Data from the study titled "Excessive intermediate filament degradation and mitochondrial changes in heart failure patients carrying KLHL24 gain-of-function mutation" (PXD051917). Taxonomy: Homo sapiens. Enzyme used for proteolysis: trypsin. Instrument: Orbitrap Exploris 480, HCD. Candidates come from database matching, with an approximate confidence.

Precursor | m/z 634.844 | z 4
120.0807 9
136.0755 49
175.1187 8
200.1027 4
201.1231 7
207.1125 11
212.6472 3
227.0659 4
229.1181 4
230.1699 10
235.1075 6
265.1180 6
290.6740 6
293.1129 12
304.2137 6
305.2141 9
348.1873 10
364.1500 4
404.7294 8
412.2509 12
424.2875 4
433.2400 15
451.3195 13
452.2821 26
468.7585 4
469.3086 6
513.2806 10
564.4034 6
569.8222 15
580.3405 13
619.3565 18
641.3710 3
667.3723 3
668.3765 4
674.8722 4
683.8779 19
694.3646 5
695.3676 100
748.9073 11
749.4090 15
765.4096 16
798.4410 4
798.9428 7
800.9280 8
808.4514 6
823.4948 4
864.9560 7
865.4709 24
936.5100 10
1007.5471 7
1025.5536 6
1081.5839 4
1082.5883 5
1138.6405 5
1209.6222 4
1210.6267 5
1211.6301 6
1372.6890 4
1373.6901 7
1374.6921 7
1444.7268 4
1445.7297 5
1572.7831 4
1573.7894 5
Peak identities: 175.1187 = y1 +R, 304.2137 = y2 2+ +K(tmtpro), 823.4948 = y4 +SE, 412.2509 = y4 2+, 1025.5536 = y6 +SD, 513.2806 = y6 2+, 1138.6405 = y7 +L, 569.8222 = y7 2+, 619.3565 = y8 2+ +V, 683.8779 = y9 2+ +E, 765.4096 = y10 2+ +Y, 800.9280 = y11 2+ +A, 864.9560 = y13 2+ +GA, 452.2821 = b1 +(tmtpro)-F, 580.3405 = b2 +Q, 695.3676 = b3 +D, 808.4514 = b4 +L, 865.4709 = b5 +G, 936.5100 = b6 +A, 1007.5471 = b7 +A, 674.8722 = y9-H2O 2+, 424.2875 = a1, 667.3723 = a3, 200.1027 = internal-GAA, 201.1231 = internal-LS, 207.1125 = internal-AY-CO, 229.1181 = internal-DL, 235.1075 = internal-AY, 265.1180 = internal-YE-CO, 293.1129 = internal-YE, 364.1500 = internal-AYE, 120.0807 = imm. F, 136.0755 = imm. Y, 305.2141 = intact tag
Leading candidate: (tmtpro)-FQDLGAAYEVLSDSEK(tmtpro)R (0.99)
Mods: a TMTpro tag on the N-terminus and a TMTpro tag on K16 | Theoretical neutral mass: 2535.3466 Da | Intensity explained: 70% | Cleavages seen: 14 of 16 | Protein match: DnaJ homolog subfamily B member 11 (DNAJB11, Q9UBS4) | Position in protein: 67-83 | Organism: Homo sapiens | Stretches of unproven order: S12-D13, S14-E15